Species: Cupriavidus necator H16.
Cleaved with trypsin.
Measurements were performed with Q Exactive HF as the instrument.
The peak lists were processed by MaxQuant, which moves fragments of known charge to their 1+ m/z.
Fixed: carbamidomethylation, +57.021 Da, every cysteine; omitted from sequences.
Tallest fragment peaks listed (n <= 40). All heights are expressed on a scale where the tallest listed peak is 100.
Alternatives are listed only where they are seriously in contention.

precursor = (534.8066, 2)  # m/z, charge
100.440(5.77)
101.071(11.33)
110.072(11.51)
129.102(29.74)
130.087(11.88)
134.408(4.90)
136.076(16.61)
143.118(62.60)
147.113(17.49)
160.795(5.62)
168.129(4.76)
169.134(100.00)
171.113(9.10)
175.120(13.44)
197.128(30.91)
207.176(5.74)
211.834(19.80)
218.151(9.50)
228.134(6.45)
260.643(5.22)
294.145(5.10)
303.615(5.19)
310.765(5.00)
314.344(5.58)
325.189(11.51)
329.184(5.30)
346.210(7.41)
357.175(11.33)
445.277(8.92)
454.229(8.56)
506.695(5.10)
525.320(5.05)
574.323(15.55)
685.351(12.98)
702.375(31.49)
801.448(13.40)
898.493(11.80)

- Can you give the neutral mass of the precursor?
  Evaluating 2 × (m/z − 1.00728) gives 1067.599 Da.

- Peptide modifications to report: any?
  No.

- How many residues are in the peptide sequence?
  10 amino acid residues.

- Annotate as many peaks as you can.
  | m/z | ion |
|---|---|
| 101.07 | imm. Q |
| 129.10 | y1-H2O |
| 130.09 | y1-NH3 |
| 143.12 | a2 |
| 147.11 | y1 |
| 171.11 | b2 |
| 218.15 | y2 |
| 325.19 | internal PVQ |
| 329.18 | y3-NH3 |
| 346.21 | y3 |
| 357.18 | internal VQE |
| 445.28 | y4 |
| 454.23 | internal PVQE |
| 574.32 | y5 |
| 685.35 | y6-NH3 |
| 702.38 | y6 |
| 801.45 | y7 |
| 898.49 | y8 |

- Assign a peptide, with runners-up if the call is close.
  - GLPVQEVQAK (0.99)

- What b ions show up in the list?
  b2.

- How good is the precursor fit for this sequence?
  Error +1.1 ppm vs. calculated m/z 534.8060.

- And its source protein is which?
  Isoleucine--tRNA ligase (ileS, Q0K7A0), residues 121 to 130.

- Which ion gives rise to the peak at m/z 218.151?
  m/z 218.151 is identified as y2, representing the last 2 residues (AK), charge 1+.